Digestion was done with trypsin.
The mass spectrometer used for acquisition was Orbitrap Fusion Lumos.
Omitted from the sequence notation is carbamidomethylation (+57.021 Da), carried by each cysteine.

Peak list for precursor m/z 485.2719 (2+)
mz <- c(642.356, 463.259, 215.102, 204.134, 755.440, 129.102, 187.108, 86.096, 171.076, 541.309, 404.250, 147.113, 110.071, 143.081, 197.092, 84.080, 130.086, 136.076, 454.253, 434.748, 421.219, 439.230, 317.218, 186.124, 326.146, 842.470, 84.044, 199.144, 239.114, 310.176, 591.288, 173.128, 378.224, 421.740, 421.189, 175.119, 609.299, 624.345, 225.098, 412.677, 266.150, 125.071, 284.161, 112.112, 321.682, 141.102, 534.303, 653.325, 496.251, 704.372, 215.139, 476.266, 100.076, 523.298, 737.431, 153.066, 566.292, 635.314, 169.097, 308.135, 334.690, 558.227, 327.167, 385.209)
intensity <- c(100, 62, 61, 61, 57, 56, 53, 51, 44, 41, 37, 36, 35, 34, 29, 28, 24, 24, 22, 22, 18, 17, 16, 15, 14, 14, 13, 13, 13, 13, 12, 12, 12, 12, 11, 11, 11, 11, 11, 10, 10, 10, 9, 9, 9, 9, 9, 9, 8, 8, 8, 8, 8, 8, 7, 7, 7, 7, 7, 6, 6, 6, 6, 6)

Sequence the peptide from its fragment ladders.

The 2+ precursor ion, m/z 485.2719, has neutral mass 968.529 Da.

y series | from C-terminus | start H2O + H+ (19.018):
y1 147.113: +128.095 = K
y2 204.134: +57.021 = G
y3 317.218: +113.084 = L/I
y4 404.250: +87.032 = S
y5 541.309: +137.059 = H
y6 642.356: +101.047 = T
y7 755.440: +113.084 = L/I
y8 842.470: +87.030 = S
Subtracting the last y ion from MH+: 127.07 = T with the terminal +26.02

b ladder, read from the N-terminal end, beginning with a proton (1.007):
b2 215.102: +214.095 = possibly D + V
b? 566.292: +351.190 = residues left unassigned
b? 653.325: +87.033 = S
Step from the final b ion to the whole peptide (MH+ - H2O): 298.20 = residues left unassigned

Record: peptide (+26)-TSITHSIGK, matched; mass 968.529 Da, calculated. Note that the steps do not separate L from I.

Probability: 90%
Fragment matches: y6 at 642.356, b2 at 215.102, y2 at 204.134, y7 at 755.440, y1-H2O at 129.102, a2 at 187.108, L/I immonium at 86.096, y5 at 541.309, y4 at 404.250, y1 at 147.113, H immonium at 110.071, b2-H2O at 197.092, K-NH3 immonium at 84.080, y1-NH3 at 130.086, int(SITH) at 439.230, y3 at 317.218, y2-H2O at 186.124, int(THS) at 326.146, y8 at 842.470, int(TH) at 239.114, b3-H2O at 310.176, y7++ at 378.224, y8++ at 421.740, y6-H2O at 624.345, int(HS) at 225.098, y6++ at 321.682, b6 at 653.325, int(IT) at 215.139, parent-H2O++ at 476.266, a1 at 100.076, y5-H2O at 523.298, y7-H2O at 737.431, b5 at 566.292, b6-H2O at 635.314, int(THS-H2O) at 308.135, b6++ at 327.167